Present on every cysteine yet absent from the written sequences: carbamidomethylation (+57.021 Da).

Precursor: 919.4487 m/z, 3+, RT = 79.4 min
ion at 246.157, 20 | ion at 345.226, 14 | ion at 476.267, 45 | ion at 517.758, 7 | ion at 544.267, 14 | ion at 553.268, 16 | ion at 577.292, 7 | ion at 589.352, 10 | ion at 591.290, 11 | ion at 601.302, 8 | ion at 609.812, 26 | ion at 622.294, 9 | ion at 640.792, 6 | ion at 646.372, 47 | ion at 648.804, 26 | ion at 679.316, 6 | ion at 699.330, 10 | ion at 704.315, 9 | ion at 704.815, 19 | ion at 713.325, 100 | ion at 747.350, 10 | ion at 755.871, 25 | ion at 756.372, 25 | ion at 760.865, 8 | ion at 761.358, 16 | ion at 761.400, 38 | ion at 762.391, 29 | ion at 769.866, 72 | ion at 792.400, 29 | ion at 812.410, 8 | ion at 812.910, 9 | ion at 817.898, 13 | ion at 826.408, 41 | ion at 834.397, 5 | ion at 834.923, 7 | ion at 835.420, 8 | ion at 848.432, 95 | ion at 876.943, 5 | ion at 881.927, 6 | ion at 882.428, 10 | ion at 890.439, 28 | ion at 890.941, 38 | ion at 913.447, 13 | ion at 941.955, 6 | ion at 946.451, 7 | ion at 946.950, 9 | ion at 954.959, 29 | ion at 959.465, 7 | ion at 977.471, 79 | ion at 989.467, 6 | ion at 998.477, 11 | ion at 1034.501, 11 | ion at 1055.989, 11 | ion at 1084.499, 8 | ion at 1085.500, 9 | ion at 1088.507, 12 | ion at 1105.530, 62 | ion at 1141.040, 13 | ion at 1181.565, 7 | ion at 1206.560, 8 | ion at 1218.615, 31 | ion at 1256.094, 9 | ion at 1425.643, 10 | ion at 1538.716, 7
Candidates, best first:
* IENHQGIQNFDEILQEADGIM(ox)VAR - near certain, 99%
Chemical formula: C117H186N34O41S; Calculated monoisotopic mass: 2755.3235 Da; Matched intensity: 73%; Bonds covered: 13 of 23; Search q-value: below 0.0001; Observed mass: 2755.324 Da; Order not shown by the fragments: I1-Q5, Q8-N9, A17-M21, A23-R24
Peak labels:
m/z 246.157: y2
m/z 345.226: y3
m/z 848.432: y8
m/z 977.471: y9
m/z 1105.530: y10
m/z 553.268: y10(2+)
m/z 1218.615: y11
m/z 609.812: y11(2+)
m/z 622.294: b5
m/z 679.316: b6
m/z 792.400: b7
m/z 1034.501: b9
m/z 517.758: b9(2+)
m/z 1181.565: b10
m/z 591.290: b10(2+)
m/z 648.804: b11(2+)
m/z 1425.643: b12
m/z 713.325: b12(2+)
m/z 1538.716: b13
m/z 769.866: b13(2+)
m/z 826.408: b14(2+)
m/z 890.439: b15(2+)
m/z 954.959: b16(2+)
m/z 1206.560: b21(2+)
m/z 1256.094: b22(2+)
m/z 959.465: y9-H2O
m/z 1088.507: y10-NH3
m/z 544.267: y10-H2O(2+)
m/z 601.302: y11-NH3(2+)
m/z 704.315: b12-H2O(2+)
m/z 704.815: b12-NH3(2+)
m/z 760.865: b13-H2O(2+)
m/z 761.358: b13-NH3(2+)
m/z 817.898: b14-NH3(2+)
m/z 881.927: b15-NH3(2+)
m/z 946.451: b16-NH3(2+)
m/z 913.447: precursor-H2O(3+)
m/z 882.428: b15-NH3(2+)+i
m/z 890.941: b15(2+)+i
m/z 946.950: b16-NH3(2+)+i

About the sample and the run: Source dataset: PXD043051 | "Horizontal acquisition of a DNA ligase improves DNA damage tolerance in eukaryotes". Sample source (organism): Adineta vaga. Sample conditions: material: whole animal soluble protein extract. The protease here was trypsin. The instrument used was timsTOF Pro.